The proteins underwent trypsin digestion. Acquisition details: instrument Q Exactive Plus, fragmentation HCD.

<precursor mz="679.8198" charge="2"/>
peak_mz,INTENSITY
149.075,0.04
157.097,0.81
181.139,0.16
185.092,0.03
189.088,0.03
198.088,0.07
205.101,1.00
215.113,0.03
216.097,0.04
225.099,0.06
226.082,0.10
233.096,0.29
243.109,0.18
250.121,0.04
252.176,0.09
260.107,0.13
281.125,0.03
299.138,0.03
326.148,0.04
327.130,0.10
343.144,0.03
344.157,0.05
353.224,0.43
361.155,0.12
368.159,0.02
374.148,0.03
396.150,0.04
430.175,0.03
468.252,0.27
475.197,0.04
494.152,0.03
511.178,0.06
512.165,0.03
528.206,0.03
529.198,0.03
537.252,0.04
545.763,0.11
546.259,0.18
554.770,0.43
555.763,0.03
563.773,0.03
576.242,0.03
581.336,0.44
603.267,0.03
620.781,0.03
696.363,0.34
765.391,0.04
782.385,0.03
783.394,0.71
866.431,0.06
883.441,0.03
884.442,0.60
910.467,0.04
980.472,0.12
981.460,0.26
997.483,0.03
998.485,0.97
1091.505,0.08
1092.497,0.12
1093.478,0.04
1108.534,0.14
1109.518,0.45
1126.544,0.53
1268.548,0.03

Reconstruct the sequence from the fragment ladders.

The uncharged mass of the precursor at m/z 679.8198 (2+) is 1357.625 Da.

We read the y series from the C-terminus, starting from water plus a proton (19.018):
y1 181.139: +162.121 = R(+6.02)
y2 252.176: +71.037 = A
y3 353.224: +101.048 = T
y4 468.252: +115.028 = D
y5 581.336: +113.084 = L/I
y6 696.363: +115.027 = D
y7 783.394: +87.031 = S
y8 884.442: +101.048 = T
y9 998.485: +114.043 = N
y10 1126.544: +128.059 = Q
Between the last y ion and the whole peptide (MH+): 232.09 = tentatively M + T, order unknown

b ladder from the N-terminus, baseline proton = 1.007:
b2 233.096: +232.089 = tentatively M + T, order unknown
b3 361.155: +128.059 = Q
b4 475.197: +114.042 = N
b5 576.242: +101.045 = T

Result: {232.089}QNTSDLDTAR(+6.02), incomplete where a mass is shown. I and L are not distinguished.

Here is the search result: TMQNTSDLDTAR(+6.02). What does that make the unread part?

The gap of 232.089 is TM, calculated 232.088.
The whole peptide comes to 1357.624 Da, against 1357.625 measured.

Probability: 99%
Peak assignments:
| m/z | ion |
|---|---|
| 181.14 | y1 |
| 189.09 | int TS |
| 198.09 | int NT-H2O |
| 205.10 | a2 |
| 215.11 | int QN-CO |
| 216.10 | int NT |
| 233.10 | b2 |
| 243.11 | int QN |
| 252.18 | y2 |
| 260.11 | int MQ |
| 326.15 | int QNT-H2O |
| 343.14 | b3-H2O |
| 344.16 | int QNT |
| 353.22 | y3 |
| 361.16 | b3 |
| 374.15 | int MQN |
| 468.25 | y4 |
| 475.20 | b4 |
| 554.77 | y10-H2O^2 |
| 563.77 | y10^2 |
| 576.24 | b5 |
| 581.34 | y5 |
| 620.78 | y11-NH3^2 |
| 696.36 | y6 |
| 765.39 | y7-H2O |
| 783.39 | y7 |
| 866.43 | y8-H2O |
| 884.44 | y8 |
| 980.47 | y9-H2O |
| 981.46 | y9-NH3 |
| 998.49 | y9 |
| 1108.53 | y10-H2O |
| 1109.52 | y10-NH3 |
| 1126.54 | y10 |